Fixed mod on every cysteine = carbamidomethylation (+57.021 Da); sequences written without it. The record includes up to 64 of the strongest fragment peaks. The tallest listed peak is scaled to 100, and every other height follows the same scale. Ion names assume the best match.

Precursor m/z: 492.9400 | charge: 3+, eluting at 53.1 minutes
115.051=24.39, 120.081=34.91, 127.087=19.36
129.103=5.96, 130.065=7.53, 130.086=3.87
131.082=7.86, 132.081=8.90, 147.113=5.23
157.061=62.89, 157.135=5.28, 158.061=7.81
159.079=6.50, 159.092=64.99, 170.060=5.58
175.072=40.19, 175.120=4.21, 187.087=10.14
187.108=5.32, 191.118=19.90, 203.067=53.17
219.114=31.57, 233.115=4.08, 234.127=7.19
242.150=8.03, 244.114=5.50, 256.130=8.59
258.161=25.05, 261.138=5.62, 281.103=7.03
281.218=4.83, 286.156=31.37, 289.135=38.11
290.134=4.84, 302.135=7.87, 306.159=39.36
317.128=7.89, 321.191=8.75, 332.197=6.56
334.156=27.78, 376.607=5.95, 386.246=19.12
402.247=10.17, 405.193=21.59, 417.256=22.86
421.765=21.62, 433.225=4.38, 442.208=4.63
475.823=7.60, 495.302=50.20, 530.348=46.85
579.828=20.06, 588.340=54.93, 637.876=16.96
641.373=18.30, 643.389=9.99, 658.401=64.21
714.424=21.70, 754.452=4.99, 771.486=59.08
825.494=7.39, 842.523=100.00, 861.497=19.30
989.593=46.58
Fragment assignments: 147.113 = y(1) +K, 417.256 = y(3) +NR, 530.348 = y(4) +L, 658.401 = y(5) +Q, 771.486 = y(6) +L, 386.246 = y(6)++, 842.523 = y(7) +A, 421.765 = y(7)++, 989.593 = y(8) +F, 495.302 = y(8)++, 588.340 = y(9)++ +W, 637.876 = y(10)++ +V, 203.067 = b(2) +SD, 302.135 = b(3) +V, 129.103 = y(1)-H2O, 130.086 = y(1)-NH3, 641.373 = y(5)-NH3, 321.191 = y(5)-NH3++, 754.452 = y(6)-NH3, 825.494 = y(7)-NH3, 579.828 = y(9)-NH3++, 175.072 = a(2), 191.118 = int FA-CO, 219.114 = int FA, 242.150 = int LQ, 258.161 = int VW-CO, 286.156 = int VW, 306.159 = int WF-CO, 332.197 = int FAL, 334.156 = int WF, 405.193 = int WFA, 433.225 = int VWF, 120.081 = imm F, 159.092 = imm W
What it could be:
  SDVWFALQLNRK (very high)
Modified residues: none | Theoretical neutral mass: 1475.7885 Da | Error: +6.5 ppm | Protein: Histone-lysine N-methyltransferase EHMT2 (EHMT2, Q96KQ7) | Organism: Homo sapiens | Measured neutral mass: 1475.798 Da | Order not shown by the fragments: S1-D2, N10-R11

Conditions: Sampled organism(s): Homo sapiens. The peptides come from proteins digested with trypsin. Fragmentation: HCD.